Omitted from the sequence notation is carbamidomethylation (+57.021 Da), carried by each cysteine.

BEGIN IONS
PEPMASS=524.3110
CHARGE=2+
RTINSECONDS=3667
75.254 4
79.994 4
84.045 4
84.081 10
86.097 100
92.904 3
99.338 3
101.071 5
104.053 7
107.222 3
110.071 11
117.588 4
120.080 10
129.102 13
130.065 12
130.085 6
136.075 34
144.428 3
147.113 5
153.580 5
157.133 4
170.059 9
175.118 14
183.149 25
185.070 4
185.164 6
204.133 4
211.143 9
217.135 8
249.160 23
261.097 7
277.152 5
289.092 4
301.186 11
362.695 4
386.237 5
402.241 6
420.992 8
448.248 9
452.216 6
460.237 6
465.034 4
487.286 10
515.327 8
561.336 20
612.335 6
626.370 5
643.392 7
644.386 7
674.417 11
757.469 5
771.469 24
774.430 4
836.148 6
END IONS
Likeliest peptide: YIPLLSSVR
Assignment confidence: firm
Lower-ranked matches: none
PTMs: none | Molecular formula: C49H82N12O13 | Monoisotopic mass: 1046.6124 Da | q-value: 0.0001 | Protein: Cell shape-determining protein MreC (NITMOv2_0869, A0A0K2G8W5) | Species: Nitrospira moscoviensis | Neutral mass: 1046.607 Da
Fragment annotation: immonium L/I at 86.097, immonium Y at 136.075, IP-CO internal at 183.149, y7 at 771.469, a2 at 249.160, y5 at 561.336, y1 at 175.118, y6 at 674.417, b4 at 487.286, IP internal at 211.143, y4 at 448.248, b2 at 277.152, y7^2 at 386.237, b7 at 774.430

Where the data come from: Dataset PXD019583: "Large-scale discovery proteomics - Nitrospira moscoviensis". Sample organism: Nitrospira moscoviensis. Sample conditions: run type: fraction series; strain: M-1; genome: NZ_CP011801.1; material: cells; medium: NOB mineral salts medium with nitrite; setting: membrane bioreactor, steady state; extract: soluble protein fraction, high pH reversed-phase fractionated; fraction: high pH fraction 7. Enzyme: trypsin. The peptides were measured on Q Exactive.